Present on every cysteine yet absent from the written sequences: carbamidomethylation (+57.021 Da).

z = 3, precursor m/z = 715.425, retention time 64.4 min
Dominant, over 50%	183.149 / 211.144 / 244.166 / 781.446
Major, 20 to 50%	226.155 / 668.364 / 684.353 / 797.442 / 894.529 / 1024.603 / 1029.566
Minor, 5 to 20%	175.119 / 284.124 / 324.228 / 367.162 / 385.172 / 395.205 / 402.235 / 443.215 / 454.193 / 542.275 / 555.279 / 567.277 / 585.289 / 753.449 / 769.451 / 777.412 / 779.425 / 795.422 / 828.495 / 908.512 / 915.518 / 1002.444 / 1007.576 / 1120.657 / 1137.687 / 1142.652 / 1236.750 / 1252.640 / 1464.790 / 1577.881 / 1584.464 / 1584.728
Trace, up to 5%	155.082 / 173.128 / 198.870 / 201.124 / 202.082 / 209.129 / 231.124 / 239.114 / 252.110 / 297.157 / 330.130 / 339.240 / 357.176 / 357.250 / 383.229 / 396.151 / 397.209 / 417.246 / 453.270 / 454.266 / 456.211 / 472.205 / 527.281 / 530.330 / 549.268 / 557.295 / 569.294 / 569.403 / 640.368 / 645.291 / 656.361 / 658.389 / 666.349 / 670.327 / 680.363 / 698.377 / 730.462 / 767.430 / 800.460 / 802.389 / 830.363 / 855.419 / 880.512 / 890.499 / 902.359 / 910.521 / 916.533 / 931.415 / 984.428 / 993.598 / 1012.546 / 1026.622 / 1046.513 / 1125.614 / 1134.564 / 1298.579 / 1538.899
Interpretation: LPLPGETSIVLPKDDVLIPK
Certainty: 99%
Mods: none
Formula: C100H170N22O29
Calculated monoisotopic mass: 2143.2504 Da
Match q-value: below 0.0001
Organism: Schistosoma mansoni
Peak assignments:
* 781.45 = y7-18
* 244.17 = y2
* 183.15 = a2
* 211.14 = b2
* 668.36 = int. PKDDVL
* 1024.60 = y9
* 226.16 = y2-18
* 284.12 = int. PGE
* 908.51 = b9
* 555.28 = int. PKDDV
* 385.17 = int. PGET
* 1007.58 = b10
* 1236.75 = y11
* 585.29 = int. PGETSI
* 324.23 = b3
* 779.43 = b15-18^2
* 1137.69 = y10
* 777.41 = b8-18
* 1120.66 = b11
* 795.42 = b8
* 443.22 = int. DDVL
* 357.25 = y3
* 472.21 = int. PGETS
* 330.13 = int. DDV
* 155.08 = int. PG
* 456.21 = int. PKDD
* 880.51 = a9
* 890.50 = b9-18
* 201.12 = int. SI
* 569.40 = y5
* 454.27 = int. LPKD
* 173.13 = int. SI-28
* 910.52 = y8-17
* 767.43 = a8
* 339.24 = y3-18
* 397.21 = int. LPGE

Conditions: Species: Schistosoma mansoni. Conditions of this sample: material: esophageal fragment; time: adult, 45 days after mouse infection. enzyme=trypsin.